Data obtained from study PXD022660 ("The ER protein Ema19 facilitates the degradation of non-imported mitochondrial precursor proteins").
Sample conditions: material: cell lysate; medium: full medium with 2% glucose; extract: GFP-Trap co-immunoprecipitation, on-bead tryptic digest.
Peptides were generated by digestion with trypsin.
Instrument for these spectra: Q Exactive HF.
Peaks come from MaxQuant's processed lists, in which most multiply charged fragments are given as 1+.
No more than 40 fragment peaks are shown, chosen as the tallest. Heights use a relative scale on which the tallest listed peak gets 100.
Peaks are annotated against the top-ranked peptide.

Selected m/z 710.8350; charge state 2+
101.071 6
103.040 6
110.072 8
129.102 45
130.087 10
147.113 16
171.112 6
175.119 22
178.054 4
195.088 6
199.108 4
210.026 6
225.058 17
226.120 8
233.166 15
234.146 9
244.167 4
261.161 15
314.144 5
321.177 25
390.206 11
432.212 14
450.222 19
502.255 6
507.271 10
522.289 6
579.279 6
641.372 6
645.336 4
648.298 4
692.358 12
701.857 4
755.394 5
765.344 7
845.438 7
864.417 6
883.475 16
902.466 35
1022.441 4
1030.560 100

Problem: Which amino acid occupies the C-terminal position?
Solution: K, lysine.

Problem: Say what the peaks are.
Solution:
y1 +K	147.113
y2 +S	234.146
y3 +S	321.177
y6 +GSN	579.279
y8 +AD	765.344
y9 +V	864.417
b2 +TP	199.108
y1-H2O	129.102
y1-NH3	130.087
a2	171.112
Q immonium	101.071

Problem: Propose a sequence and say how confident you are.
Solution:
1) TPQTEVADGSNSSK	probable